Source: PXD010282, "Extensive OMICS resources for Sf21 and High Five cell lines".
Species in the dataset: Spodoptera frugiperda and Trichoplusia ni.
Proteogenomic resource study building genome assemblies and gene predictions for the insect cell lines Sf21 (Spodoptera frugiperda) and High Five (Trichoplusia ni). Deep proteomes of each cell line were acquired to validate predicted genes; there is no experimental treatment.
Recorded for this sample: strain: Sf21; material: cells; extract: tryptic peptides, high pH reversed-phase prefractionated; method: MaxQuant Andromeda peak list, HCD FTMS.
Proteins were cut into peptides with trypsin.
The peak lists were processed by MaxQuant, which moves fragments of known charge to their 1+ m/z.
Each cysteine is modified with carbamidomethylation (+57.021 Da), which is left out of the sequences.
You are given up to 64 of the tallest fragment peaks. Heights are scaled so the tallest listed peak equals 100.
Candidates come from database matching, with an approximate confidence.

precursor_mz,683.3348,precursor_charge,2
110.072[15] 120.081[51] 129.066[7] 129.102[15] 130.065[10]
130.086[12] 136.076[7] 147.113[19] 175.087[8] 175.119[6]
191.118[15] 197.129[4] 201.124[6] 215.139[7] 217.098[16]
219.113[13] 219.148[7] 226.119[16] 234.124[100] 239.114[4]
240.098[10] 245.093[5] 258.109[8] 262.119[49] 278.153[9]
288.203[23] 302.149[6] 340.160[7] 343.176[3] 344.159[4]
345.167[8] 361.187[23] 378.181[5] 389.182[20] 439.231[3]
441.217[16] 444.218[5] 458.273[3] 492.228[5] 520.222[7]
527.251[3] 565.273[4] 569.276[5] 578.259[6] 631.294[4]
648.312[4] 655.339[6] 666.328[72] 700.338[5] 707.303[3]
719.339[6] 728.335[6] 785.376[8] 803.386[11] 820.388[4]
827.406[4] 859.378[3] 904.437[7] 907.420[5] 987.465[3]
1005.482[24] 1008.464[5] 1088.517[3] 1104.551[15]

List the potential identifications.
NFVTTHPQYMK
Reliability: 99%

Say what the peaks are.
110.072 immonium H, 120.081 immonium F, 129.102 y1-H2O, 130.086 y1-NH3, 136.076 immonium Y, 147.113 y1, 201.124 int(VT), 226.119 int(PQ), 234.124 a2, 239.114 int(TH), 245.093 b2-NH3, 262.119 b2, 278.153 y2, 340.160 int(TTH), 343.176 b3-H2O, 344.159 b3-NH3, 361.187 b3, 389.182 int(PQY), 439.231 int(VTTH), 441.217 y3, 520.222 int(PQYM), 569.276 y4, 666.328 y5, 700.338 b6, 803.386 y6, 904.437 y7, 987.465 y8-H2O, 1005.482 y8, 1088.517 b9, 1104.551 y9

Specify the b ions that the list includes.
b2, b3, b6 and b9.

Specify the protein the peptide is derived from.
Glutamate--cysteine ligase (LOC118262750, A0A9R0CV58, Spodoptera frugiperda), residues 602 to 612; number of other genes with the same peptide: 1.

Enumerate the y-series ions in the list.
y1, y2, y3, y4, y5, y6, y7, y8 and y9.

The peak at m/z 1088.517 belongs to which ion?
The identity of the m/z 1088.517 peak is b9: the first 9 residues (NFVTTHPQY), charge 1+.